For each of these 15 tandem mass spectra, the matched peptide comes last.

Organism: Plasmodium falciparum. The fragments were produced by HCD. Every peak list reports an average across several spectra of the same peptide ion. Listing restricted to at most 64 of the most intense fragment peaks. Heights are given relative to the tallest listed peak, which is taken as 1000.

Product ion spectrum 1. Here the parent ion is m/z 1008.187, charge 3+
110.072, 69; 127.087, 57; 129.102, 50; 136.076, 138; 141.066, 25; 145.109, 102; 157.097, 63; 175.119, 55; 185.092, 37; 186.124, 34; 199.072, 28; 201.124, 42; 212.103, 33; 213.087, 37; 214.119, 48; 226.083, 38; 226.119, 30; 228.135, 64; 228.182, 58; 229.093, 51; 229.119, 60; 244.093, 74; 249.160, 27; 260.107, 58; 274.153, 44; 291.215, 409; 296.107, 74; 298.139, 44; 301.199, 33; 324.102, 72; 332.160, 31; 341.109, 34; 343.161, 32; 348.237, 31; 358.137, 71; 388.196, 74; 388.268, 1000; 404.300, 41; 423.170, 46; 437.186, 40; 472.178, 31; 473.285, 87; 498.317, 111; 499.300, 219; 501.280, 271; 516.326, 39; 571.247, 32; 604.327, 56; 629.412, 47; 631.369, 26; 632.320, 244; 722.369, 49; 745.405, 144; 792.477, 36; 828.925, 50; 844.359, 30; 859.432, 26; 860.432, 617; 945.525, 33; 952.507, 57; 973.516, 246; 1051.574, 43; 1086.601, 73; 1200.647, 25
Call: (itraq4)-ENLMLDIINNENVESVVC(cam)YIQPK(itraq4) [very strong]
Explained intensity: 84%
Residues the ladder does not order: N10-V16
Explained peaks:
291.215	y1 +K(itraq4)
388.268	y2 +P
516.326	y3 +Q
629.412	y4 +I
792.477	y5 +Y
952.507	y6 +C(cam)
1051.574	y7 +V
274.153	b1 +(itraq4)-E
388.196	b2 +N
501.280	b3 +L
632.320	b4 +M
745.405	b5 +L
860.432	b6 +D
973.516	b7 +I
1086.601	b8 +I
1200.647	b9 +N
186.124	y2-17^2
498.317	y3-18
499.300	y3-17
473.285	a3
604.327	a4
945.525	a7
201.124	internal LD-28
214.119	internal NV
226.083	internal NE-18
226.119	internal QP
228.135	internal NL
229.093	internal NN
229.119	internal LD
244.093	internal NE
260.107	internal VC(cam)
296.107	internal C(cam)Y-28
324.102	internal C(cam)Y
343.161	internal ENV
358.137	internal NNE
423.170	internal VC(cam)Y
437.186	internal C(cam)YI
472.178	internal NNEN
136.076	immonium Y
145.109	tag ion

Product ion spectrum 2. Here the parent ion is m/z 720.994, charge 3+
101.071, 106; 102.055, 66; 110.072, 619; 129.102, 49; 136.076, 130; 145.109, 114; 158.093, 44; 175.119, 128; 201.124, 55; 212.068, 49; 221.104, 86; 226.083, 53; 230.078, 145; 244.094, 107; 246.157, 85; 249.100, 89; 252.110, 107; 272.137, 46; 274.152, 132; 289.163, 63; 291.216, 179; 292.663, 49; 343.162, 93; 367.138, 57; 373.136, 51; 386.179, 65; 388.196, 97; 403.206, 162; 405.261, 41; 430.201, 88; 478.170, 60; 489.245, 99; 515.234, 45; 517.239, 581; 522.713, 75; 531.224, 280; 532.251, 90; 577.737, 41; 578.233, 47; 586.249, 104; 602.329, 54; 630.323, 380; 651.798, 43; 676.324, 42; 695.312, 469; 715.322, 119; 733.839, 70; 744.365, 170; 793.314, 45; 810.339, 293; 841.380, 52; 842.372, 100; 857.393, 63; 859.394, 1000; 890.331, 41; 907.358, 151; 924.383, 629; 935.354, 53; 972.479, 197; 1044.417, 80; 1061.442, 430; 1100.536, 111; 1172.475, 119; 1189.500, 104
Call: (itraq4)-ENEINDIQHNDYENNR [very strong]
Explained intensity: 88%
Residues the ladder does not order: none
Explained peaks:
175.119	y1 +R
289.163	y2 +N
403.206	y3 +N
532.251	y4 +E
695.312	y5 +Y
810.339	y6 +D
924.383	y7 +N
1061.442	y8 +H
531.224	y8^2
1189.500	y9 +Q
651.798	y10^2 +I
274.152	b1 +(itraq4)-E
388.196	b2 +N
517.239	b3 +E
630.323	b4 +I
744.365	b5 +N
859.394	b6 +D
972.479	b7 +I
1100.536	b8 +Q
676.324	b10^2 +HN
733.839	b11^2 +D
158.093	y1-17
272.137	y2-17
386.179	y3-17
793.314	y6-17
907.358	y7-17
1044.417	y8-17
522.713	y8-17^2
1172.475	y9-17
586.249	y9-18^2
841.380	b6-18
842.372	b6-17
246.157	a1
489.245	a3
602.329	a4
715.322	prec-17^3
226.083	internal NE-18
230.078	internal ND
244.094	internal NE
252.110	internal HN
343.162	internal IND
367.138	internal HND
101.071	immonium Q
102.055	immonium E
110.072	immonium H
136.076	immonium Y
145.109	tag ion

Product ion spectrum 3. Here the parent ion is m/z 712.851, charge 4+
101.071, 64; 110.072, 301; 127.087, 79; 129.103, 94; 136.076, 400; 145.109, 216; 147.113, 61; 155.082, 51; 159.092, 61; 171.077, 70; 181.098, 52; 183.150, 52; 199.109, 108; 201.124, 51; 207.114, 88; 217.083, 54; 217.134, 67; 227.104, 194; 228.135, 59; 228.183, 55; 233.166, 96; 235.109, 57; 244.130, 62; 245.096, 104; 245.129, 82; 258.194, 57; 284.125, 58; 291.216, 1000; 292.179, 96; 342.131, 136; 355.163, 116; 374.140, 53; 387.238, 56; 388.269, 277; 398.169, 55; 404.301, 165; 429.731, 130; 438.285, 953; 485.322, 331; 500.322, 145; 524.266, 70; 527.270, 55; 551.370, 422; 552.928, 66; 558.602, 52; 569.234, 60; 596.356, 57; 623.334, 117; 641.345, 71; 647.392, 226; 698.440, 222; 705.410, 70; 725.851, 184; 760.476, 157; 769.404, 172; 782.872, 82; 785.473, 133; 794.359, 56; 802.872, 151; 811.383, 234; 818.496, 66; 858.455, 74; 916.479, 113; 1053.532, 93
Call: (itraq4)-FYSVQFHPEGNNGPEDTSFLFK(itraq4) [very strong]
Explained intensity: 67%
Residues the ladder does not order: Y2-V4, P8-N11, P14-T17
Explained peaks:
291.216	y1 +K(itraq4)
438.285	y2 +F
551.370	y3 +L
698.440	y4 +F
785.473	y5 +S
292.179	b1 +(itraq4)-F
641.345	b4 +YSV
769.404	b5 +Q
916.479	b6 +F
1053.532	b7 +H
527.270	b7^2
725.851	b11^2
782.872	b12^2 +N
811.383	b13^2 +G
524.266	b3-18
623.334	b4-18
802.872	b13-17^2
127.087	internal GP-28
155.082	internal GP
199.109	internal PE-28
207.114	internal SF-28
217.083	internal DT
227.104	internal PE
228.135	internal VQ
235.109	internal SF
284.125	internal PEG
342.131	internal PED
398.169	internal PEGN
569.234	internal PEGNNG
101.071	immonium Q
110.072	immonium H
136.076	immonium Y
145.109	tag ion

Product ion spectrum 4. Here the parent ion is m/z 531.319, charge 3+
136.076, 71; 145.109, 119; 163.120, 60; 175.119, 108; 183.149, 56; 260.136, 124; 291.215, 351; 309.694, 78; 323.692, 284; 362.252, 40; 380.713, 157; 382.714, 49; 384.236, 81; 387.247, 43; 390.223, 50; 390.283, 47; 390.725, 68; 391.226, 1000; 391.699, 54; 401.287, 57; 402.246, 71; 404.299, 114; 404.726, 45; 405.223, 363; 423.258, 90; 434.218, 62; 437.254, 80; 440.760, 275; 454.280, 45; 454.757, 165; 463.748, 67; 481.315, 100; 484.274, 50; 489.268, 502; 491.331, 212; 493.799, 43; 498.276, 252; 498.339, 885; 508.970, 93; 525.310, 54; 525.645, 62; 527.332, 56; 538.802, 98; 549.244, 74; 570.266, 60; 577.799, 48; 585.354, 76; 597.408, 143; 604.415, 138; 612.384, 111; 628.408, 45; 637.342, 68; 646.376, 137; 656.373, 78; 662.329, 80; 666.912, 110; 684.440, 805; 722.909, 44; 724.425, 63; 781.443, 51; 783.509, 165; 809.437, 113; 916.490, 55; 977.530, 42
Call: (itraq4)-DK(itraq4)NYVSVPIIR [very strong]
Explained intensity: 53%
Residues the ladder does not order: K2-N3
Explained peaks:
175.119	y1 +R
401.287	y3 +II
498.339	y4 +P
597.408	y5 +V
684.440	y6 +S
783.509	y7 +V
666.912	y10^2 +K(itraq4)NY
260.136	b1 +(itraq4)-D
646.376	b3 +K(itraq4)N
323.692	b3^2
809.437	b4 +Y
405.223	b4^2
454.757	b5^2 +V
498.276	b6^2 +S
481.315	y4-17
977.530	b6-18
489.268	b6-18^2
538.802	b7-18^2
781.443	a4
525.310	prec-18^3
525.645	prec-17^3
387.247	internal K(itraq4)N
136.076	immonium Y
145.109	tag ion

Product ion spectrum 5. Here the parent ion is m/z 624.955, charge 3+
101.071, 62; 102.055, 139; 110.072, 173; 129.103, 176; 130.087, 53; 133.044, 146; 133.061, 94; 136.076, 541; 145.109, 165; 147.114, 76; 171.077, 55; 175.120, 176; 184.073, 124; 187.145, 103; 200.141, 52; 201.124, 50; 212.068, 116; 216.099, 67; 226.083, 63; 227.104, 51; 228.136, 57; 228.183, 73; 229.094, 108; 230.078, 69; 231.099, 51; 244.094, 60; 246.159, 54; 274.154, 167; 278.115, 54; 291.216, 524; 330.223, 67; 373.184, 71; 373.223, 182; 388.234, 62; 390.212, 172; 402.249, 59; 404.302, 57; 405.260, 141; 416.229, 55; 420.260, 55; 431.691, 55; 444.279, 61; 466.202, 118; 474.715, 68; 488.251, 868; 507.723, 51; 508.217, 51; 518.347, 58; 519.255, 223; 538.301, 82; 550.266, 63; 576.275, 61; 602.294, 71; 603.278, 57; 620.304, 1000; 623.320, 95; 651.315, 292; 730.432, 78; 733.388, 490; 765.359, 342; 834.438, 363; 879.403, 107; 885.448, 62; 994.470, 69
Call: (itraq4)-EVDYNNC(cam)TITENTR [very strong]
Explained intensity: 66%
Residues the ladder does not order: N12-T13
Explained peaks:
175.120	y1 +R
390.212	y3 +NT
519.255	y4 +E
620.304	y5 +T
733.388	y6 +I
834.438	y7 +T
994.470	y8 +C(cam)
274.154	b1 +(itraq4)-E
373.223	b2 +V
488.251	b3 +D
651.315	b4 +Y
765.359	b5 +N
879.403	b6 +N
373.184	y3-17
602.294	y5-18
603.278	y5-17
246.159	a1
623.320	a4
216.099	internal NT
226.083	internal EN-18
229.094	internal NN
231.099	internal TE
244.094	internal EN
278.115	internal YN
102.055	immonium E
133.044	immonium C(cam)
136.076	immonium Y
145.109	tag ion

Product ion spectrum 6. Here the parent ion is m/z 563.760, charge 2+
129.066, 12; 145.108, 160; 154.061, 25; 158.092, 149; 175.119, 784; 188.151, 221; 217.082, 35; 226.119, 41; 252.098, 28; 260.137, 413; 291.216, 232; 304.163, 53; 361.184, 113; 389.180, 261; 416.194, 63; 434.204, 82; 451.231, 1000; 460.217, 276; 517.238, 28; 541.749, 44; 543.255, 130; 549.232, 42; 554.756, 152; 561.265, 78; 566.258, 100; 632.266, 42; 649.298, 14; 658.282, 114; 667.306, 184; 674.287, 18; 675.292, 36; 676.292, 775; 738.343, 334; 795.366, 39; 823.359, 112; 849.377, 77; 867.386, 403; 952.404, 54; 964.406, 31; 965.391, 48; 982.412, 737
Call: (itraq4)-DEATDFER [very strong]
Explained intensity: 78%
Residues the ladder does not order: none
Explained peaks:
175.119	y1 +R
304.163	y2 +E
451.231	y3 +F
566.258	y4 +D
667.306	y5 +T
738.343	y6 +A
867.386	y7 +E
260.137	b1 +(itraq4)-D
389.180	b2 +E
460.217	b3 +A
561.265	b4 +T
676.292	b5 +D
823.359	b6 +F
952.404	b7 +E
158.092	y1-17
549.232	y4-17
649.298	y5-18
849.377	y7-18
543.255	b4-18
658.282	b5-18
361.184	a2
795.366	a6
554.756	prec-18^2
217.082	internal TD
145.108	tag ion

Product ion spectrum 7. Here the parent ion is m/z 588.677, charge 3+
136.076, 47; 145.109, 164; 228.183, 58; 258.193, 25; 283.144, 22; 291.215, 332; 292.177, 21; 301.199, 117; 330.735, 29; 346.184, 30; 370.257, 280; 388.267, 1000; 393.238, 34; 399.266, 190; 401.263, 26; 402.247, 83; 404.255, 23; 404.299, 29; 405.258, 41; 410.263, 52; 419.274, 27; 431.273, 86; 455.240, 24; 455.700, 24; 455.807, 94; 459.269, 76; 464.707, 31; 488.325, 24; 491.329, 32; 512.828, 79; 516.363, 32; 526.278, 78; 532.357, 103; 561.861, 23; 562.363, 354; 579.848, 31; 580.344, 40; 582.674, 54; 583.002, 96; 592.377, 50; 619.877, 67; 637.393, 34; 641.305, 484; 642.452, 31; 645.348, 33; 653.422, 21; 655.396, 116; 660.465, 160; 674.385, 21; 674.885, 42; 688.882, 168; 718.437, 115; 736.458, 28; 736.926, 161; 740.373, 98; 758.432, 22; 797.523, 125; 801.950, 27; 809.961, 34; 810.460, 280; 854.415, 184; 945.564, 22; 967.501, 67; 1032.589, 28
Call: (itraq4)-FYADVNIHK(itraq4)PK(itraq4) [very strong]
Explained intensity: 72%
Residues the ladder does not order: none
Explained peaks:
291.215	y1 +K(itraq4)
388.267	y2 +P
660.465	y3 +K(itraq4)
330.735	y3^2
797.523	y4 +H
399.266	y4^2
455.807	y5^2 +I
512.828	y6^2 +N
562.363	y7^2 +V
619.877	y8^2 +D
655.396	y9^2 +A
736.926	y10^2 +Y
292.177	b1 +(itraq4)-F
455.240	b2 +Y
526.278	b3 +A
641.305	b4 +D
740.373	b5 +V
854.415	b6 +N
967.501	b7 +I
688.882	b9^2 +HK(itraq4)
370.257	y2-18
642.452	y3-18
582.674	prec-18^3
583.002	prec-17^3
410.263	internal HK(itraq4)
637.393	internal NIHK(itraq4)
136.076	immonium Y
145.109	tag ion

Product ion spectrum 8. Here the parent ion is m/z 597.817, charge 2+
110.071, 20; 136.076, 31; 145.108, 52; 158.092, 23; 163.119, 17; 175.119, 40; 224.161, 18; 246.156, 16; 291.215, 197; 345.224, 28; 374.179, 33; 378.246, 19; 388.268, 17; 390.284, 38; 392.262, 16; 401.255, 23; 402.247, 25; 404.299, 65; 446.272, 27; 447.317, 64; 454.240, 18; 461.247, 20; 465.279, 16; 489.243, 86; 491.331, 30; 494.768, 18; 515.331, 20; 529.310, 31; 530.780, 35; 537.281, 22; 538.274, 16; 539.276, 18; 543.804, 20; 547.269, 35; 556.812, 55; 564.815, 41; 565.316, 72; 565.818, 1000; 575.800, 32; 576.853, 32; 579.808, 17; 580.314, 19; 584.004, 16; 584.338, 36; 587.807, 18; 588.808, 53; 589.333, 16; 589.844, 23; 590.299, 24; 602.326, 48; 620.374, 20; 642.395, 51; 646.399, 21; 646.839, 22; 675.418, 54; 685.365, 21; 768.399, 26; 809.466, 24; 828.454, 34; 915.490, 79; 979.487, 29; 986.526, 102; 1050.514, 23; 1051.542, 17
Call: (itraq4)-ASGELM(ox)TVAR [strong]
Explained intensity: 52%
Residues the ladder does not order: S2-E4
Explained peaks:
175.119	y1 +R
246.156	y2 +A
345.224	y3 +V
446.272	y4 +T
979.487	y9
489.243	b4
602.326	b5 +L
158.092	y1-17
529.310	y5-64
642.395	y6-64
828.454	y8-64
915.490	y9-64
685.365	b6-64
461.247	a4
565.818	prec-64^2
588.808	prec-18^2
145.108	tag ion

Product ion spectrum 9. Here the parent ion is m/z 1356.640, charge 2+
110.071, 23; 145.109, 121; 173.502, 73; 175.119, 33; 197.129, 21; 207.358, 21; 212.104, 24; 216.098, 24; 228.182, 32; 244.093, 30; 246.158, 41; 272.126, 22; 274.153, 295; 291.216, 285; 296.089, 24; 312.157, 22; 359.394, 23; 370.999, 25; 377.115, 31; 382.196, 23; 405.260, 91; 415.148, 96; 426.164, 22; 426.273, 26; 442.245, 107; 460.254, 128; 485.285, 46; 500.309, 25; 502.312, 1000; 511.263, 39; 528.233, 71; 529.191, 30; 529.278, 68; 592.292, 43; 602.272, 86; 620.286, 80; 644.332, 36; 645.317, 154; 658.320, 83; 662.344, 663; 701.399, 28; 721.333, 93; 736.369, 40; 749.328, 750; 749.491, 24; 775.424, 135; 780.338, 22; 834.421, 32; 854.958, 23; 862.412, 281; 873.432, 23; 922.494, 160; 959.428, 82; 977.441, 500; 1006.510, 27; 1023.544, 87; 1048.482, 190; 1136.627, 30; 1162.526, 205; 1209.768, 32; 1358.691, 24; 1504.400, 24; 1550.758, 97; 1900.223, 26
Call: (itraq4)-EVSC(cam)EIDANPSDDITFIC(cam)PNK(itraq4) [very strong]
Explained intensity: 86%
Protein match: Merozoite surface protein P41 (PF41, Q8I1Y0)
Position in protein: 39-59
Taxon: Plasmodium falciparum
Residues the ladder does not order: V2-S3, P10-D13
Explained peaks:
291.216	y1 +K(itraq4)
405.260	y2 +N
502.312	y3 +P
662.344	y4 +C(cam)
775.424	y5 +I
922.494	y6 +F
1023.544	y7 +T
1136.627	y8 +I
1550.758	y12
274.153	b1 +(itraq4)-E
460.254	b3 +VS
620.286	b4 +C(cam)
749.328	b5 +E
862.412	b6 +I
977.441	b7 +D
1048.482	b8 +A
1162.526	b9 +N
485.285	y3-17
644.332	y4-18
645.317	y4-17
1006.510	y7-17
442.245	b3-18
602.272	b4-18
959.428	b7-18
246.158	a1
592.292	a4
721.333	a5
834.421	a6
212.104	internal NP
377.115	internal SC(cam)E
415.148	internal PSDD
528.233	internal PSDDI
145.109	tag ion

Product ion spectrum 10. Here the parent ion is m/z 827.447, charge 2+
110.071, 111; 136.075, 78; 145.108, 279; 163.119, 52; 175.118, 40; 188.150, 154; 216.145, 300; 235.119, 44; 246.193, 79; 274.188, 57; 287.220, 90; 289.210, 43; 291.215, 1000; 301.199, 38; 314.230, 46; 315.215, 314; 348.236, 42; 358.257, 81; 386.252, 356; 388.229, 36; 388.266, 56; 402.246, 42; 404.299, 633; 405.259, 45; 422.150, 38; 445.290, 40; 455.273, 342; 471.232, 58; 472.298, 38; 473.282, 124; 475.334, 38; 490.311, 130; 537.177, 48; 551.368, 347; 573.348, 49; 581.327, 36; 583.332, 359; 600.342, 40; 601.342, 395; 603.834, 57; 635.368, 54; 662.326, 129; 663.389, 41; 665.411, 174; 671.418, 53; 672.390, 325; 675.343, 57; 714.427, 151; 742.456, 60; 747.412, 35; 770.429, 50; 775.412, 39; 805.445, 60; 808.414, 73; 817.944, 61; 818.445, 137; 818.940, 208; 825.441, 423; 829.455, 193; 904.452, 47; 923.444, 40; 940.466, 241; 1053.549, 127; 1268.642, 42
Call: (itraq4)-AVASQLDC(cam)NFLK(itraq4) [very strong]
Explained intensity: 76%
Residues the ladder does not order: none
Explained peaks:
291.215	y1 +K(itraq4)
404.299	y2 +L
551.368	y3 +F
665.411	y4 +N
825.441	y5 +C(cam)
940.466	y6 +D
1053.549	y7 +L
1268.642	y9 +SQ
216.145	b1 +(itraq4)-A
315.215	b2 +V
386.252	b3 +A
473.282	b4 +S
601.342	b5 +Q
714.427	b6 +L
829.455	b7 +D
274.188	y1-17
808.414	y5-17
923.444	y6-17
455.273	b4-18
583.332	b5-18
188.150	a1
287.220	a2
358.257	a3
445.290	a4
573.348	a5
818.445	prec-18^2
818.940	prec-17^2
422.150	internal C(cam)NF
537.177	internal DC(cam)NF
145.108	tag ion

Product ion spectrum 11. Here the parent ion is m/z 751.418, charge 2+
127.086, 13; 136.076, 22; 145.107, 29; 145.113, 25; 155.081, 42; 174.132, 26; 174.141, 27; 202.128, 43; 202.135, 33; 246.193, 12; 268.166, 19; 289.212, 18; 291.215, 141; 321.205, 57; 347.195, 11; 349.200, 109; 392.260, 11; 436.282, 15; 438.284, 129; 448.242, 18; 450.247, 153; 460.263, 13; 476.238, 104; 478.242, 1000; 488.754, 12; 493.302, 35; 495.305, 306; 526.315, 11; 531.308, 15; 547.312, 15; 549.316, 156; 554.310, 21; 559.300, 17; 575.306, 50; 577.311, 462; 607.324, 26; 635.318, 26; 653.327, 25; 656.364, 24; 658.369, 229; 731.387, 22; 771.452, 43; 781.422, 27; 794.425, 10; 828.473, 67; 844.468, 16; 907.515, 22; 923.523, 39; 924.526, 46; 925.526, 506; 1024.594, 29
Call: (itraq4)-GFEVPGLYGFK(itraq4) [very strong]
Explained intensity: 83%
Residues the ladder does not order: G1-F2
Explained peaks:
291.215	y1 +K(itraq4)
438.284	y2 +F
495.305	y3 +G
658.369	y4 +Y
771.452	y5 +L
828.473	y6 +G
925.526	y7 +P
1024.594	y8 +V
349.200	b2 +(itraq4)-GF
478.242	b3 +E
577.311	b4 +V
731.387	b6 +PG
844.468	b7 +L
559.300	b4-18
321.205	a2
450.247	a3
549.316	a4
127.086	internal PG-28
155.081	internal PG
268.166	internal PGL
635.318	internal PGLYGF
136.076	immonium Y
145.107	tag ion

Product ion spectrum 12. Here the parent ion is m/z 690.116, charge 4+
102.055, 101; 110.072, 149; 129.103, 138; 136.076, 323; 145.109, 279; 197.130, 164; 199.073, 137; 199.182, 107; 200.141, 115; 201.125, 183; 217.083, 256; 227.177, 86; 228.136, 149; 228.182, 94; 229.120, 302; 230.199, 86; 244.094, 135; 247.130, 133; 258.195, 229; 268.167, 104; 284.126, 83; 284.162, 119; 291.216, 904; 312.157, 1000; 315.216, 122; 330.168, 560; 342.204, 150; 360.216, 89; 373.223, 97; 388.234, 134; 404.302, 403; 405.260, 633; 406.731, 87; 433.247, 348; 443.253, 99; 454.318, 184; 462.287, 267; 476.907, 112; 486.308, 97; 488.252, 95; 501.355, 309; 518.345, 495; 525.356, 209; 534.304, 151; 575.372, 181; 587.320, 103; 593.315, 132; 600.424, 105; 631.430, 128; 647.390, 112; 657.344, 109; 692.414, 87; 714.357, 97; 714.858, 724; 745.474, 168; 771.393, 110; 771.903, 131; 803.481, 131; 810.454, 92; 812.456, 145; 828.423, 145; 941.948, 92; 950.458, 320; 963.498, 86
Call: (itraq4)-EHK(itraq4)EPFEQDINEDINLLNK(itraq4) [very strong]
Explained intensity: 39%
Residues the ladder does not order: E1-E4, P5-E7, E12-D13
Explained peaks:
291.216	y1 +K(itraq4)
405.260	y2 +N
518.345	y3 +L
631.430	y4 +L
745.474	y5 +N
812.456	b4
406.731	b4^2
593.315	b7^2 +PFE
657.344	b8^2 +Q
714.858	b9^2 +D
476.907	b9^3
771.393	b10^2 +I
828.423	b11^2 +N
950.458	b13^2 +ED
388.234	y2-17
941.948	b13-17^2
102.055	immonium E
110.072	immonium H
145.109	tag ion
771.903	b10^2 iso1

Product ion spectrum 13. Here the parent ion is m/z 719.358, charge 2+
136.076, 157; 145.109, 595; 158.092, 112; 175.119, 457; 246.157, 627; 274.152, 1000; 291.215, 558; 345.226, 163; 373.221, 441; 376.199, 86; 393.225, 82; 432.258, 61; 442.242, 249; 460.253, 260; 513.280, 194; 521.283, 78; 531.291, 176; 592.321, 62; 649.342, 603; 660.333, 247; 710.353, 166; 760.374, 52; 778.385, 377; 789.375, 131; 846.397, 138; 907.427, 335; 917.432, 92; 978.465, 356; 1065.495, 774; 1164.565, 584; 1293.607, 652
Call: (itraq4)-EVSAEEGAQFAR [very strong]
Explained intensity: 86%
Residues the ladder does not order: none
Explained peaks:
175.119	y1 +R
246.157	y2 +A
393.225	y3 +F
521.283	y4 +Q
592.321	y5 +A
649.342	y6 +G
778.385	y7 +E
907.427	y8 +E
978.465	y9 +A
1065.495	y10 +S
1164.565	y11 +V
274.152	b1 +(itraq4)-E
373.221	b2 +V
460.253	b3 +S
531.291	b4 +A
660.333	b5 +E
789.375	b6 +E
846.397	b7 +G
917.432	b8 +A
158.092	y1-17
376.199	y3-17
760.374	y7-18
442.242	b3-18
513.280	b4-18
345.226	a2
432.258	a3
710.353	prec-18^2
145.109	tag ion

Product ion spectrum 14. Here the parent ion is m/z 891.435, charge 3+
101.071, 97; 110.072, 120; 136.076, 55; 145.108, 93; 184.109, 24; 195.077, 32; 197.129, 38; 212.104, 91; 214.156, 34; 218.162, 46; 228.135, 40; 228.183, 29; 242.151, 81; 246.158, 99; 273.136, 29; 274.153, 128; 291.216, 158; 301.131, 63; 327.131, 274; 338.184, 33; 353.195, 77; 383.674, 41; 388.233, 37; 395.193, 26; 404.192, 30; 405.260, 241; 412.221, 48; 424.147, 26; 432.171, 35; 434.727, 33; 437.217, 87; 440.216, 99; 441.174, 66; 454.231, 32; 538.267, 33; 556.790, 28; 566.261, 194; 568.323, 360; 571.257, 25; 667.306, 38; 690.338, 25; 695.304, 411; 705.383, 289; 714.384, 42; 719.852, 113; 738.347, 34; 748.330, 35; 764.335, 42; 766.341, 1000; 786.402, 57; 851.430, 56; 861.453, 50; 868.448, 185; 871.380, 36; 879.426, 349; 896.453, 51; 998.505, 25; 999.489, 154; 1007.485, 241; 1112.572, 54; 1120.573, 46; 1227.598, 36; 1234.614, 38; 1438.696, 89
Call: (itraq4)-EYEEAIQINPNDIMYHYNK(itraq4) [very strong]
Explained intensity: 89%
Protein match: Hsp70-Hsp90 organising protein (HOP, Q8ILC1)
Position in protein: 265-283
Taxon: Plasmodium falciparum
Residues the ladder does not order: P10-N11
Explained peaks:
291.216	y1 +K(itraq4)
405.260	y2 +N
568.323	y3 +Y
705.383	y4 +H
353.195	y4^2
868.448	y5 +Y
434.727	y5^2
999.489	y6 +M
1112.572	y7 +I
556.790	y7^2
1227.598	y8 +D
1438.696	y10 +PN
719.852	y10^2
274.153	b1 +(itraq4)-E
437.217	b2 +Y
566.261	b3 +E
695.304	b4 +E
766.341	b5 +A
879.426	b6 +I
1007.485	b7 +Q
1120.573	b8 +I
1234.614	b9 +N
388.233	y2-17
748.330	b5-18
246.158	a1
538.267	a3
667.306	a4
738.347	a5
851.430	a6
184.109	internal NP-28
212.104	internal NP
214.156	internal IQ-28
228.135	internal IN
242.151	internal IQ
273.136	internal YH-28
301.131	internal YH
327.131	internal PND
432.171	internal MYH
440.216	internal PNDI
441.174	internal NPND
571.257	internal PNDIM
101.071	immonium Q
110.072	immonium H
136.076	immonium Y
145.108	tag ion

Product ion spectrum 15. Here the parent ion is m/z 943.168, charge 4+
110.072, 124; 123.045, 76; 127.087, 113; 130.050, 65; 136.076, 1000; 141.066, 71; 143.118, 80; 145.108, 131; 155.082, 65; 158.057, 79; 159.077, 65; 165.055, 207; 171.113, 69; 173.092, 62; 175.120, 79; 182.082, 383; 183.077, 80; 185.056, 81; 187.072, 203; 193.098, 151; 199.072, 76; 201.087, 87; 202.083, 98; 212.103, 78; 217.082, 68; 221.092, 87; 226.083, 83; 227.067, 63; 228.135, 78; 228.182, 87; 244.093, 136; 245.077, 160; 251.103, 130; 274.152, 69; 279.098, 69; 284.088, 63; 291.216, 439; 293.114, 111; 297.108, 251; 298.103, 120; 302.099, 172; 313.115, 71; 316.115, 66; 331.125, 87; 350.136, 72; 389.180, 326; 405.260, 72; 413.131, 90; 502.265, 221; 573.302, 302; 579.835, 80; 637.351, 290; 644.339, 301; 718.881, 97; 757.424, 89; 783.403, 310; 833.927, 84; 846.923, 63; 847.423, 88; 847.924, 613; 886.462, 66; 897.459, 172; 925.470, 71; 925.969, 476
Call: (itraq4)-EDLAALEK(itraq4)DYEEVGIESNEAEGEDEGYEADY [very strong]
Explained intensity: 77%
Residues the ladder does not order: I15-A29
Explained peaks:
182.082	y1 +Y
297.108	y2 +D
274.152	b1 +(itraq4)-E
389.180	b2 +D
502.265	b3 +L
573.302	b4 +A
644.339	b5 +A
757.424	b6 +L
886.462	b7 +E
579.835	b8^2 +K(itraq4)
637.351	b9^2 +D
718.881	b10^2 +Y
783.403	b11^2 +E
847.924	b12^2 +E
897.459	b13^2 +V
925.969	b14^2 +G
279.098	y2-18
350.136	y3-18
143.118	internal GI-28
159.077	internal EG-28
171.113	internal GI
173.092	internal EA-28
183.077	internal EA-18
187.072	internal EG
193.098	internal GY-28
199.072	internal ES-18
201.087	internal EA
202.083	internal SN
217.082	internal ES
221.092	internal GY
226.083	internal NE-18
227.067	internal ED-18
244.093	internal NE
245.077	internal ED
284.088	internal GED-18
293.114	internal YE
298.103	internal EGE-18
302.099	internal GED
313.115	internal ESN-18
316.115	internal EGE
331.125	internal ESN
136.076	immonium Y
145.108	tag ion